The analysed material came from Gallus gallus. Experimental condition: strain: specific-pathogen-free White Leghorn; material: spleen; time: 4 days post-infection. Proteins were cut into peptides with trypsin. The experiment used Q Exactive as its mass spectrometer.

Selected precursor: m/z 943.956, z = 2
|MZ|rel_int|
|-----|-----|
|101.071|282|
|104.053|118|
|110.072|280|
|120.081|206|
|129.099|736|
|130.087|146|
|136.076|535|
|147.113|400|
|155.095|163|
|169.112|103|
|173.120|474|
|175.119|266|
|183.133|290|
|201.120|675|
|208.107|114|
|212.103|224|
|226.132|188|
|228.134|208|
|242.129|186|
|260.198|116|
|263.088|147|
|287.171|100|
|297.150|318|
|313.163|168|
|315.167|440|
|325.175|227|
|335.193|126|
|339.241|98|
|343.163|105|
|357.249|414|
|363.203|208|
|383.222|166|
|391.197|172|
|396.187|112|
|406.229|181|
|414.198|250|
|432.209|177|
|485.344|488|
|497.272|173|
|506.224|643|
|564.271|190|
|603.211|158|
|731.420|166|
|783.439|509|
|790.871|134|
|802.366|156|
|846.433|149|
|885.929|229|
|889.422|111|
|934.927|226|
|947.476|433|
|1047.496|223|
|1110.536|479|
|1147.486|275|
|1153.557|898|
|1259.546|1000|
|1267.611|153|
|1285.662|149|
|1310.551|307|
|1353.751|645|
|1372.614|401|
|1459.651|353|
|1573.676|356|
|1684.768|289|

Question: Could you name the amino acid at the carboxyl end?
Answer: K (lysine).

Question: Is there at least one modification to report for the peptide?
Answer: Yes, it is modified: methylthio (MMTS) blocking on C7.

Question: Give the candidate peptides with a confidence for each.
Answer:
  ISLNSLC[Methylthio]YTDMDKPIK [almost certain, 99%]

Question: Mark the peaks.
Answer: 104.053 = M immonium, 130.087 = y1-NH3, 136.076 = Y immonium, 147.113 = y1, 201.120 = b2, 260.198 = y2, 315.167 = SLN internal, 357.249 = y3, 485.344 = y4, 497.272 = b5-H2O, 731.420 = y6, 846.433 = y7, 934.927 = prec-H2O^2, 947.476 = y8, 1110.536 = y9, 1259.546 = y10, 1372.614 = y11, 1459.651 = y12, 1573.676 = y13

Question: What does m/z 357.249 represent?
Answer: Peak m/z 357.249 -> y3: the last 3 residues (PIK), charge 1+.

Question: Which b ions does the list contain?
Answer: b2.